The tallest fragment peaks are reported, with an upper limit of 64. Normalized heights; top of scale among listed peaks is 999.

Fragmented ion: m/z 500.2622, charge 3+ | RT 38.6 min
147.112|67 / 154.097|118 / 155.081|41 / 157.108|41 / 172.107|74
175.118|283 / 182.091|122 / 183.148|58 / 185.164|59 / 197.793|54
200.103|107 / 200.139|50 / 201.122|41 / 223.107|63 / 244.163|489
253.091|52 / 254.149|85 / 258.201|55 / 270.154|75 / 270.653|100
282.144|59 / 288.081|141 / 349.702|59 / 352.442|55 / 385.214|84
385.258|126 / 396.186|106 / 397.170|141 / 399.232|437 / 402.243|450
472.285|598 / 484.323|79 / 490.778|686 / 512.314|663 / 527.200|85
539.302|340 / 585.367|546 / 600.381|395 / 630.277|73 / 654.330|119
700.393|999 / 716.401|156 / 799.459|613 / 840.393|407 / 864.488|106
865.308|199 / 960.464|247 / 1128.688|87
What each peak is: y1-H2O at 157.108; y1 at 175.118; y4^2 at 270.154; b6-H2O^2 at 349.702; y3-NH3 at 385.214; b3 at 399.232; y3 at 402.243; a4 at 484.323; b4 at 512.314; y4 at 539.302; y5 at 654.330; b6 at 716.401; y7 at 840.393; b8 at 960.464
Match: RLELFGEDHNIR 99%
Chemical formula: C65H103N21O20
Calculated monoisotopic mass: 1497.7688 Da
Backbone bonds with an ion: 8 of 11
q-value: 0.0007
Neutral mass: 1497.765 Da
Apparently also in the isolation window: QAVDISPLR, 2+, precursor 499.78. Ions: b2 at 200.103; y4 at 472.285; y5 at 585.367; y6 at 700.393; y7 at 799.459

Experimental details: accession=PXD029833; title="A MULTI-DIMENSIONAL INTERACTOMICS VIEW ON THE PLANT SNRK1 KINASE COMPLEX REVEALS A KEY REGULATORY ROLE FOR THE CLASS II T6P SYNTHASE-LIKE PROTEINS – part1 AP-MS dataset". Source species: Arabidopsis thaliana. The study maps the protein interaction landscape of the plant SnRK1 kinase complex in Arabidopsis. This part holds affinity purification–mass spectrometry runs of GSrhino-tagged SnRK1 subunits and interactors, expressed in cell cultures or seedlings, with some experiments using DSP cross-linking or digitonin. Cleaved with trypsin.